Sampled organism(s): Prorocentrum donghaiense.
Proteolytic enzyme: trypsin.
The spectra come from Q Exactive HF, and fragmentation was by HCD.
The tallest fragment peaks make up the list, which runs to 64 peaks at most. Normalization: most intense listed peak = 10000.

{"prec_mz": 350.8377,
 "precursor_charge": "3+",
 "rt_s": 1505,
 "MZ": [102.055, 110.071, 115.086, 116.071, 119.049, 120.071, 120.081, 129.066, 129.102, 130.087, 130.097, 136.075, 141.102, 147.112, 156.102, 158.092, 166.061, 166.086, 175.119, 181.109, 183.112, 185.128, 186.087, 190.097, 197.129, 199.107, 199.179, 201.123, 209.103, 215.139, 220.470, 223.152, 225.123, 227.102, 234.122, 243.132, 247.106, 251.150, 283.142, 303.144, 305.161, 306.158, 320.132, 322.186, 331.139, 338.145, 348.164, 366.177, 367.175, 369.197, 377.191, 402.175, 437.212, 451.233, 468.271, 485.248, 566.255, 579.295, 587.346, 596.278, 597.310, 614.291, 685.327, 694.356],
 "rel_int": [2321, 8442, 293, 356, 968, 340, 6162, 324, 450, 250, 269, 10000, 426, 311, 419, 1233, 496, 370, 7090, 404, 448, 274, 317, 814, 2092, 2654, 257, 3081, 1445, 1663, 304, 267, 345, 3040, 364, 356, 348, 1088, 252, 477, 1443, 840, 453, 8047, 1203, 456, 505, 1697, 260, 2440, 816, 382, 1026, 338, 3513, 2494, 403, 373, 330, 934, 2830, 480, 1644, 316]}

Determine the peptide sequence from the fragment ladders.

Charge 3+ and m/z 350.8377 put the neutral mass of the precursor at 1049.491 Da.

Series: y; read from: C-terminus; start: water plus a proton (19.018):
y1 175.119: +156.101 = R
y2 322.186: +147.067 = F
y3 485.248: +163.062 = Y
y4 614.291: +129.043 = E
y5 685.327: +71.036 = A
MH+ exceeds the last y ion by 365.17, corresponding to a stretch that the mass alone does not identify

b series, reading in from the N-terminus, initial value a proton (1.007):
b? 366.177: +365.170 = a stretch that the mass alone does not identify
b? 437.212: +71.035 = A
b? 566.255: +129.043 = E
Gap from the last b ion to MH+ - H2O: 466.23 = a stretch that the mass alone does not identify

Together the steps give [365.170 Da]AEYFR, with each open stretch written as its mass.

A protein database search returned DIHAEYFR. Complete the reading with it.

The gap of 365.170 is DIH, calculated 365.170.
Whole peptide: calculated 1049.493 Da, measured 1049.491.

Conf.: 0.98
Annotation:
- Imm-E, 102.055
- Imm-H, 110.071
- Imm-F, 120.081
- Imm-Y, 136.075
- y1-NH3+, 158.092
- y1+, 175.119
- int(HA-CO), 181.109
- a2+, 201.123
- int(HA), 209.103
- y3++, 243.132
- int(IH), 251.150
- y2-NH3+, 305.161
- int(HAE-H2O), 320.132
- y2+, 322.186
- int(HAE), 338.145
- b3-H2O+, 348.164
- b3+, 366.177
- b4+, 437.212
- y3+, 485.248
- b5+, 566.255
- y4-H2O+, 596.278
- y4+, 614.291
- y5+, 685.327